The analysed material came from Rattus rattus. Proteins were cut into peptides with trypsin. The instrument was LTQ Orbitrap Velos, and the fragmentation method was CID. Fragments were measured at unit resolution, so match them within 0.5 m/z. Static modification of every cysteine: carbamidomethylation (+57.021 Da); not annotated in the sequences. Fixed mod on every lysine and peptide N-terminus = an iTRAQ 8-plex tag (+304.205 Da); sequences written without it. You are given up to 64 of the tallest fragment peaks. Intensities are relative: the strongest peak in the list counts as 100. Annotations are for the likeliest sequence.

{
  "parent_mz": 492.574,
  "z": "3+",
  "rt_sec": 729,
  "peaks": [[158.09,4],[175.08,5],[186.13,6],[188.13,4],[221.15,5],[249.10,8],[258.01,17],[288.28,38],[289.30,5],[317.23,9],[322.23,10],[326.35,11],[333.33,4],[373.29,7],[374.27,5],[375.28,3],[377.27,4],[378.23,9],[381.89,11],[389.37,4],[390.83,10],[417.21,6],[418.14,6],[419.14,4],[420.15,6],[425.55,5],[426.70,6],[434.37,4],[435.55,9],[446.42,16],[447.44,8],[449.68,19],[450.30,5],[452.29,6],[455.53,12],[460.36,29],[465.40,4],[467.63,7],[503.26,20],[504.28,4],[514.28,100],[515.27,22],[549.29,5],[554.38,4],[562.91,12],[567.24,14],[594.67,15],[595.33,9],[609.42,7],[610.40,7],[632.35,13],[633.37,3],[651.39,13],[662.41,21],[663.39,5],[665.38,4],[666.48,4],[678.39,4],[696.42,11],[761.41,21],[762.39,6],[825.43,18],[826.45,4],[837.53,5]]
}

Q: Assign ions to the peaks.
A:
y1 175.08
y2 288.28
y3 417.21
y4 514.28
y4 2+ 258.01
y5 2+ 326.35
y6 2+ 390.83
y7 2+ 455.53
b1 452.29
b2 567.24
b3 696.42
b4 825.43
b7 2+ 594.67
y1-NH3 158.09
y5-H2O 2+ 317.23
y6-H2O 2+ 381.89
y7-H2O 2+ 446.42
b2-H2O 549.29
b3-H2O 678.39
y5 or b8 2+ 651.39
y4 13C 515.27
b4 13C 826.45

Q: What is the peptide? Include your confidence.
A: M(ox)DEEHPELR [99%]

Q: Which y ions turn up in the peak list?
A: y1, y2, y3, y4, y5, y6 and y7.

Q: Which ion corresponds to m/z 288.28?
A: At m/z 288.28: y2, corresponding to the last 2 residues (LR), charge 1+.

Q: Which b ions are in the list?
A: b1, b2, b3, b4 and b7.

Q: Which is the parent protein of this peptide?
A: Secernin-1 (Scrn1, Q6AY84, Rattus norvegicus), residues 197 to 205.